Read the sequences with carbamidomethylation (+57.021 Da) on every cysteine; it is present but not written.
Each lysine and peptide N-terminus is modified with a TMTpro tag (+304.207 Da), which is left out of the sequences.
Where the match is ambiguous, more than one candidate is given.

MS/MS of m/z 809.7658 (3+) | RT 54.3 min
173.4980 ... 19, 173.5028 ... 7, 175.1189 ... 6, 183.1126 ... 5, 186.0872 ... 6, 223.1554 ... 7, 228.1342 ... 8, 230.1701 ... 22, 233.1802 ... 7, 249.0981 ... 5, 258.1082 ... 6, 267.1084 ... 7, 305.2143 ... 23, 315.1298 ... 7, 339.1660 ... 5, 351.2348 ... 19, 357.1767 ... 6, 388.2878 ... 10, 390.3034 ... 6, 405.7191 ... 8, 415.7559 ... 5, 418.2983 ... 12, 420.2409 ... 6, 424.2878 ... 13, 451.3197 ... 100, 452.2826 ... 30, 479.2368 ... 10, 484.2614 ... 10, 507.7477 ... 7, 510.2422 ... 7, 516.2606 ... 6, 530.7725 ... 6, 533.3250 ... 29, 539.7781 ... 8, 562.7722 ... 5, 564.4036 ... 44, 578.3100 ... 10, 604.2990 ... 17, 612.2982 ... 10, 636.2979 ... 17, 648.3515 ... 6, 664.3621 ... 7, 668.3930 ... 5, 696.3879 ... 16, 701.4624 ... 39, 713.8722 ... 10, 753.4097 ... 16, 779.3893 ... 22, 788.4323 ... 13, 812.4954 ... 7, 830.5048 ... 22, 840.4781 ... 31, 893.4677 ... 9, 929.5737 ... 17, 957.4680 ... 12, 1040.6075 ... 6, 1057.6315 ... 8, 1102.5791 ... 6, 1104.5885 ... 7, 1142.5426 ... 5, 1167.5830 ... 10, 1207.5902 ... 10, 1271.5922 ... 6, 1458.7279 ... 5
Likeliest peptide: LDYGGM[+15.9949]GQEVQVEHIK
Confidence: 0.99
Elemental formula: C94[13C]14H173N23[15N]4O33S; Calculated mass: 2426.2761 Da; Mass error: -0.2 ppm; Matched intensity: 57%; Protein's organism: Rattus norvegicus; Order not shown by the fragments: G5-M6, G7-Q8
Identified fragments: 451.3197 y1, 564.4036 y2, 701.4624 y3, 533.3250 b2, 305.2143 tag ion, 830.5048 y4, 351.2348 y3++, 929.5737 y5, 696.3879 b3, 753.4097 b4, 788.4323 precursor-CH4SO+++, 957.4680 b6, 418.2983 b1, 1207.5902 b9-CH4SO, 893.4677 b6-CH4SO, 228.1342 internal VQ, 1057.6315 y6, 267.1084 internal EH, 315.1298 internal GQE, 812.4954 y4-H2O, 1040.6075 y6-NH3, 186.0872 internal GQ, 1271.5922 b9, 390.3034 a1, 258.1082 internal QE, 357.1767 internal QEV, 339.1660 internal QEV-H2O, 668.3930 a3, 249.0981 internal EH-H2O, 415.7559 y4++, 1142.5426 b8

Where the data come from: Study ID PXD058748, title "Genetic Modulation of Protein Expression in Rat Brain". Sample: Rattus norvegicus. Sample conditions: material: whole brain. Protease for the digest: trypsin. Acquired on Orbitrap Fusion with HCD.